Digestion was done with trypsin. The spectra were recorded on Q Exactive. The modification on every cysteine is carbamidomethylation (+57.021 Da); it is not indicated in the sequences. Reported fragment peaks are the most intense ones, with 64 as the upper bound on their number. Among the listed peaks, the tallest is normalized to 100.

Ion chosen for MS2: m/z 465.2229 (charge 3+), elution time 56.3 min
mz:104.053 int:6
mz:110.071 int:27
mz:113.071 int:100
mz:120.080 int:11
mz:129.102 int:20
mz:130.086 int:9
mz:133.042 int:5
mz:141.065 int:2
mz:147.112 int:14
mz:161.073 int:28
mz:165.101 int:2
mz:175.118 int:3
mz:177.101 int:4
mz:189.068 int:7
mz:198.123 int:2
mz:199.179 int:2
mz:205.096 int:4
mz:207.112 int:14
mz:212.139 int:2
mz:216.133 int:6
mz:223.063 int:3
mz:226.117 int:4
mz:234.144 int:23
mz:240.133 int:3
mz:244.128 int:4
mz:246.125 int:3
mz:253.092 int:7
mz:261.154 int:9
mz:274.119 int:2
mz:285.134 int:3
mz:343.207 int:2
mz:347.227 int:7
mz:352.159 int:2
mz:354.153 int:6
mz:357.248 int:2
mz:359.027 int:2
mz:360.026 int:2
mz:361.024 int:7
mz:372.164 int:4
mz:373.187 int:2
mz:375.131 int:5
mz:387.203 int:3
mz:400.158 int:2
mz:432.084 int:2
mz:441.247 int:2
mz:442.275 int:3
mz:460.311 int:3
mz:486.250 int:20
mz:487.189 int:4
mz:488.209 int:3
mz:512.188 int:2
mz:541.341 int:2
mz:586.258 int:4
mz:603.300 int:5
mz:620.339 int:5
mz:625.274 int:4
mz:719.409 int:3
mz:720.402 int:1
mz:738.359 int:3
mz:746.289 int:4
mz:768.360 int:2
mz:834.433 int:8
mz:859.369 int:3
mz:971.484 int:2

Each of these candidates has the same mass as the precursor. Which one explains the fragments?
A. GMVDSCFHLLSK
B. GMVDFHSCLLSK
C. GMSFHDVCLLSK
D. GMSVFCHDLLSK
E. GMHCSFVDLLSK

GMSFHDVCLLSK, choice C. b and y ion matches: 6 for A, 7 for B, 11 for C, 6 for D and 6 for E.

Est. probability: 99%
Peak assignments: y1 +K = 147.11, y2 +S = 234.14, y3 +L = 347.23, y4 +L = 460.31, y5 +C = 620.34, y6 +V = 719.41, y7 +D = 834.43, y8 +H = 971.48, y8(2+) = 486.25, y10(2+) +SF = 603.30, b2 +GM = 189.07, y1-H2O = 129.10, y1-NH3 = 130.09, y2-H2O = 216.13, a2 = 161.07, int. CL-CO = 246.13, int. HD = 253.09, int. CL = 274.12, int. FH = 285.13, int. HDV = 352.16, int. SFH-H2O = 354.15, int. SFH = 372.16, int. VCL = 373.19, int. DVC = 375.13, int. CLL = 387.20, int. FHD = 400.16, int. SFHD = 487.19, int. HDVC = 512.19, imm. M = 104.05, imm. H = 110.07, imm. F = 120.08, imm. C(cam) = 133.04